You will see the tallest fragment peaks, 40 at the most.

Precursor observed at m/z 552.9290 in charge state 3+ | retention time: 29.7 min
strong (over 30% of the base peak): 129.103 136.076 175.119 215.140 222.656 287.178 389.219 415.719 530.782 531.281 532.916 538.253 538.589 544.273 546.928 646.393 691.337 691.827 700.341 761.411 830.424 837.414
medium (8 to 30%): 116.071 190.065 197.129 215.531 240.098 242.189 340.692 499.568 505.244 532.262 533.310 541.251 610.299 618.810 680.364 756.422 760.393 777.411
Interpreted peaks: 116.071 (a1), 136.076 (Imm-Y), 175.119 (y1), 222.656 (y3++), 240.098 (b2-H2O), 287.178 (y4++), 505.244 (y11+++), 546.928 (p-H2O+++), 610.299 (y9-NH3++), 618.810 (y9++), 691.337 (y10-H2O++), 691.827 (y10-NH3++), 700.341 (y10++)
Interpretation: (ac)-TNYNDRYDEIRR
How sure: possible
Close rivals: none
Measured neutral mass: 1655.765 Da

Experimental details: Origin (species): Mus musculus. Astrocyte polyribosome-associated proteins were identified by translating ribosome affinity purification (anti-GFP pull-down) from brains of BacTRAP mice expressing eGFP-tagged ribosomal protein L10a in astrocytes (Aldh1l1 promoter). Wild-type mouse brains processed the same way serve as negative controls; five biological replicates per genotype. Proteins were subjected to digestion with trypsin. The instrument in this experiment was Q Exactive HF; ions were fragmented by HCD.